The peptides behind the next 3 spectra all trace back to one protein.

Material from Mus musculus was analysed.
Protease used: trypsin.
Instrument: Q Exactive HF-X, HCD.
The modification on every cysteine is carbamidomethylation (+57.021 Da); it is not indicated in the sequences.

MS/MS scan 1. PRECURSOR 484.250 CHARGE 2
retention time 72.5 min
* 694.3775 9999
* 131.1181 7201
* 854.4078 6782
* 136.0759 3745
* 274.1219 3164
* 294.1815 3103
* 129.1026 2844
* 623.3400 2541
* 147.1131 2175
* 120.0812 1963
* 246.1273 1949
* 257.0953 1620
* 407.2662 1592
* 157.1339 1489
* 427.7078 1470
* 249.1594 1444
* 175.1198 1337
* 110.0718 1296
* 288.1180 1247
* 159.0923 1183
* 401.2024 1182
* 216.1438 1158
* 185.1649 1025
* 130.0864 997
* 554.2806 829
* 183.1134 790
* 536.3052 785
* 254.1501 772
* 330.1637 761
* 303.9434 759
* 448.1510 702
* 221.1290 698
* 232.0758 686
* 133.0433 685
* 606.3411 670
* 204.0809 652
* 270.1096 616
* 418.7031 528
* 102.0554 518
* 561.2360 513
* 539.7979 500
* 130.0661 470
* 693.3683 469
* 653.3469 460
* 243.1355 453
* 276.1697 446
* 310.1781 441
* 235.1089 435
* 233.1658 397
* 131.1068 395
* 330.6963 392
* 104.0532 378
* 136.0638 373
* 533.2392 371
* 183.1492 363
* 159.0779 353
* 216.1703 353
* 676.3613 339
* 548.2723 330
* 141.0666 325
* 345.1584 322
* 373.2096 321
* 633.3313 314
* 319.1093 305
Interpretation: LCASELFK 99%
Peaks accounted for:
694.3775	y6+
854.4078	y7+
274.1219	b2+
294.1815	y2+
129.1026	y1-H2O+
623.3400	y5+
147.1131	y1+
120.0812	F immonium
246.1273	a2+
407.2662	y3+
427.7078	y7++
288.1180	int. ASE
401.2024	int. ASEL
130.0864	y1-NH3+
536.3052	y4+
330.1637	int. SEL
448.1510	int. CASE
232.0758	int. CA
133.0433	C(cam) immonium
204.0809	int. CA-CO
270.1096	int. ASE-H2O
418.7031	y7-H2O++
102.0554	E immonium
561.2360	b5+
243.1355	int. EL
276.1697	y2-H2O+
533.2392	a5+
159.0779	int. AS
676.3613	y6-H2O+
141.0666	int. AS-H2O
345.1584	b3+
319.1093	int. CAS

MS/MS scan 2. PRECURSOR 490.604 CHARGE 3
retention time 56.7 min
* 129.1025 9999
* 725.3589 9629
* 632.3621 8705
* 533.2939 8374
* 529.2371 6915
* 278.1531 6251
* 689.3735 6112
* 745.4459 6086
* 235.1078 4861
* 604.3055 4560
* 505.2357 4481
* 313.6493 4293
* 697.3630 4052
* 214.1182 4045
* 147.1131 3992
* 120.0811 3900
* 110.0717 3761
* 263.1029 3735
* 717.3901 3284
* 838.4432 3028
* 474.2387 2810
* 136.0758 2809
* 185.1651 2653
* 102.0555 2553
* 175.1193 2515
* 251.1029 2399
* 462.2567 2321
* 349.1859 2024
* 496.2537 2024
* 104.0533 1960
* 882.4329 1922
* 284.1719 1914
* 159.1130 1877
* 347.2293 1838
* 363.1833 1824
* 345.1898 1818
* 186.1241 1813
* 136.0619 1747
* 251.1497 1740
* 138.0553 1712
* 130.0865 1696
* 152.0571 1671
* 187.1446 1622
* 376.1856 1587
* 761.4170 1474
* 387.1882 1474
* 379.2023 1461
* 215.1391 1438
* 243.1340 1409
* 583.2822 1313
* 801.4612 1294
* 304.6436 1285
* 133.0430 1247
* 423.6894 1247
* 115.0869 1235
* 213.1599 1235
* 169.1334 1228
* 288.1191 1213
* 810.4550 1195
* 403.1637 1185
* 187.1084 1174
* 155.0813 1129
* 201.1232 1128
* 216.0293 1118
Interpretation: GREEGPVLVADTVK 99%
Peaks accounted for:
129.1025	y1-H2O+
725.3589	b7+
632.3621	y6+
533.2939	y5+
529.2371	b5+
745.4459	y7+
604.3055	b12-NH3++
313.6493	b6++
697.3630	a7+
147.1131	y1+
838.4432	b8+
102.0555	E immonium
462.2567	y4+
347.2293	y3+
363.1833	b7++
130.0865	y1-NH3+
387.1882	int. VADT
304.6436	b6-H2O++
288.1191	int. ADT

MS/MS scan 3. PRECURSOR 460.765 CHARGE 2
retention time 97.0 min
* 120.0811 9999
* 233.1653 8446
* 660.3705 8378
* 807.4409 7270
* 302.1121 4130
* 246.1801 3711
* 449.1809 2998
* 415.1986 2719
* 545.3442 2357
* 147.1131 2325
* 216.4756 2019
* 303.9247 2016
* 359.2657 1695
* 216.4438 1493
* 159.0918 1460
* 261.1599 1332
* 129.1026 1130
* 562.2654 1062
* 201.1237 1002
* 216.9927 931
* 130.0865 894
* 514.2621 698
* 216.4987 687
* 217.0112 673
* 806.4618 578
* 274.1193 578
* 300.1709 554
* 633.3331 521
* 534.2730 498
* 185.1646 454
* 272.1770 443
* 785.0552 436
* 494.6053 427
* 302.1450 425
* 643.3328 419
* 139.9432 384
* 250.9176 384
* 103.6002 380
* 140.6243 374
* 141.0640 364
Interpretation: LFDWIVK 99%
Peaks accounted for:
120.0811	F immonium
233.1653	a2+
660.3705	y5+
807.4409	y6+
302.1121	int. DW
246.1801	y2+
449.1809	int. FDW
415.1986	int. DWI
545.3442	y4+
147.1131	y1+
359.2657	y3+
159.0918	W immonium
261.1599	b2+
129.1026	y1-H2O+
562.2654	b4+
130.0865	y1-NH3+
514.2621	int. DWIV
274.1193	int. DW-CO
300.1709	int. WI
534.2730	a4+
272.1770	int. WI-CO

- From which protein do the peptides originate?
  Unconventional myosin-Ia (Myo1a, O88329).

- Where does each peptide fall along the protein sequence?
  LFDWIVK (353-359), LCASELFK (848-855), GREEGPVLVADTVK (887-900).

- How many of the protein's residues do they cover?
  They cover 29 of 1043 residues (3%).